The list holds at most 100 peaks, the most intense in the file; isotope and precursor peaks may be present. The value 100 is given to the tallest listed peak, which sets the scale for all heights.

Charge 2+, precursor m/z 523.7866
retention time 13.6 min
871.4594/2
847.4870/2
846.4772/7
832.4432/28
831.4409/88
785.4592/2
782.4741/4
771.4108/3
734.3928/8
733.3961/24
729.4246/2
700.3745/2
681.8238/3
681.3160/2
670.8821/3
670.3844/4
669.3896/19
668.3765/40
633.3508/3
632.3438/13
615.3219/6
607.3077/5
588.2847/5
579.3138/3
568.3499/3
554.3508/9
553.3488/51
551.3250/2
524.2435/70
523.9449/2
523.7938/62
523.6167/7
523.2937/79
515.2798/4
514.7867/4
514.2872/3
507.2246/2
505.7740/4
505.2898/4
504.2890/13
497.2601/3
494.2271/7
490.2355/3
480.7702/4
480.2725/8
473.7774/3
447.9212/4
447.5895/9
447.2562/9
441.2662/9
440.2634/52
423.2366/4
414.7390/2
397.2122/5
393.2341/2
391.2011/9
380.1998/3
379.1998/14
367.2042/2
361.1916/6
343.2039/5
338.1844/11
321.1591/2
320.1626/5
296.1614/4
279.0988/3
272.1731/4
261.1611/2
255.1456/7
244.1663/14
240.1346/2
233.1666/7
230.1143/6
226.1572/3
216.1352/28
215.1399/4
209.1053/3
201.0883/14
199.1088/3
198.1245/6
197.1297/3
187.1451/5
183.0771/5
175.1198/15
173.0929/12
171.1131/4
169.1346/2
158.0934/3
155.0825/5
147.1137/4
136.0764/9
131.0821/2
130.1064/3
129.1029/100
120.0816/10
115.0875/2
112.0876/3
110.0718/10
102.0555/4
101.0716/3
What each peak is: y1 = 147.1137, y2 = 244.1663, y3 = 391.2011, y4 = 504.2890, y5 = 632.3438, y6 = 733.3961, y6++ = 367.2042, y7 = 846.4772, b2 = 201.0883, y1-H2O = 129.1029, y2-H2O = 226.1572, y5-CH4SO = 568.3499, y5-NH3 = 615.3219, y7-H2O++ = 414.7390, b2-H2O = 183.0771, b3-H2O = 296.1614, b4-H2O = 397.2122, a1 = 102.0555, a2 = 173.0929, prec-H2O++ = 514.7867, prec-NH3++ = 515.2798, Q immonium = 101.0716, y1-H2O iso1 = 130.1064, y4 iso1 = 505.2898, y5 iso1 = 633.3508, y6 iso1 = 734.3928, y7 iso1 = 847.4870
Match: EALTQIM(ox)PK, very high
Modifications: oxidation on M7
Chemical formula: C45H79N11O15S
Bonds covered: 7 of 8
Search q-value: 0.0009
From protein: Hut operon positive regulatory protein (DEACI_2584, A0A8S0W3V9)
Position in protein: 84-92
Species: Acididesulfobacillus acetoxydans
Precursor neutral mass: 1045.559 Da
Stretches of unproven order: E1-A2

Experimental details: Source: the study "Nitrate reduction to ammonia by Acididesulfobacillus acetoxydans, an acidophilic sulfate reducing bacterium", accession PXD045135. Biological source: Acididesulfobacillus acetoxydans. Recorded for this sample: strain: DSM 29876; material: cells; medium: anoxic basal medium with glycerol and yeast extract; time: mid-exponential phase; treatment: sulfate as electron acceptor (20 mM sulfate). enzyme=trypsin. Instrument and fragmentation method: Orbitrap Exploris 480, HCD.